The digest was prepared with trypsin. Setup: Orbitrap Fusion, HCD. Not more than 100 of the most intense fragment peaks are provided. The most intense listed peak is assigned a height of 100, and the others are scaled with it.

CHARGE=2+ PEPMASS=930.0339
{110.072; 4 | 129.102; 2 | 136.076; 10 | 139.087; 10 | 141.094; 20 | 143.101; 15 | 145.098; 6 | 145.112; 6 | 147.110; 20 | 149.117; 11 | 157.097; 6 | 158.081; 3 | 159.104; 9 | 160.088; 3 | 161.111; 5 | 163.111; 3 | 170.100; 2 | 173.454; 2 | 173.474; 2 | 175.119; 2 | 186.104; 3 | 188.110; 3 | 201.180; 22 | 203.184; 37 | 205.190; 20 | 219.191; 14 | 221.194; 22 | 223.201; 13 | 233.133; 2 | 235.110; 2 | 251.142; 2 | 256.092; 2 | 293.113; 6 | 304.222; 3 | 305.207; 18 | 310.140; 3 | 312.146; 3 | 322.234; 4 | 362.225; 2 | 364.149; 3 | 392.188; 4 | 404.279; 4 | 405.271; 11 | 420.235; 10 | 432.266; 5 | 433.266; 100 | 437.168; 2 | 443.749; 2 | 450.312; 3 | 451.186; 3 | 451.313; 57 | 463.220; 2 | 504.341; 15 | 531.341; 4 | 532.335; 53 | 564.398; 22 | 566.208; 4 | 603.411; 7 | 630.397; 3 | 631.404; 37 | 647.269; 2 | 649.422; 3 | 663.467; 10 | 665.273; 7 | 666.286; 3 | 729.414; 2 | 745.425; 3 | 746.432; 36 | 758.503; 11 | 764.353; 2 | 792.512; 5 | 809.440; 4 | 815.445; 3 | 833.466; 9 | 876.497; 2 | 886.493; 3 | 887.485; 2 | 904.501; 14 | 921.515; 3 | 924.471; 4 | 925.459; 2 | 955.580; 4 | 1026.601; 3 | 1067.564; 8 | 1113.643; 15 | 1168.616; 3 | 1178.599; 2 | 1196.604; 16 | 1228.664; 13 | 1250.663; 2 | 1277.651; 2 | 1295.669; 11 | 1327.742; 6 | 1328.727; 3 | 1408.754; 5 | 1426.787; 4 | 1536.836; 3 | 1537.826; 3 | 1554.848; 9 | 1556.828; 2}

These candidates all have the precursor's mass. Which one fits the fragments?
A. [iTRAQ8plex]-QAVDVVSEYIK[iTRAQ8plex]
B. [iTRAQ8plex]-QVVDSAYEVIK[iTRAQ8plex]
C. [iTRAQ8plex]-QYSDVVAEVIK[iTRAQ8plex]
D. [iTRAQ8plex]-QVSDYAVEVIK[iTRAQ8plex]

B: [iTRAQ8plex]-QVVDSAYEVIK[iTRAQ8plex]. Compare the matched b and y ions: 6 for A, 20 for B, 11 for C and 12 for D.

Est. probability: 0.99
Labelled peaks: [(451.313, "y1"), (564.398, "y2"), (663.467, "y3"), (792.512, "y4"), (955.580, "y5"), (1026.601, "y6"), (1113.643, "y7"), (1228.664, "y8"), (1327.742, "y9"), (1426.787, "y10"), (433.266, "b1"), (532.335, "b2"), (631.404, "b3"), (746.432, "b4"), (833.466, "b5"), (904.501, "b6"), (1067.564, "b7"), (1196.604, "b8"), (1295.669, "b9"), (1408.754, "b10"), (729.414, "b4-NH3"), (815.445, "b5-H2O"), (886.493, "b6-H2O"), (887.485, "b6-NH3"), (1178.599, "b8-H2O"), (1277.651, "b9-H2O"), (405.271, "a1"), (504.341, "a2"), (603.411, "a3"), (921.515, "precursor-NH3²⁺"), (293.113, "YE internal"), (364.149, "AYE internal"), (136.076, "imm(Y)")]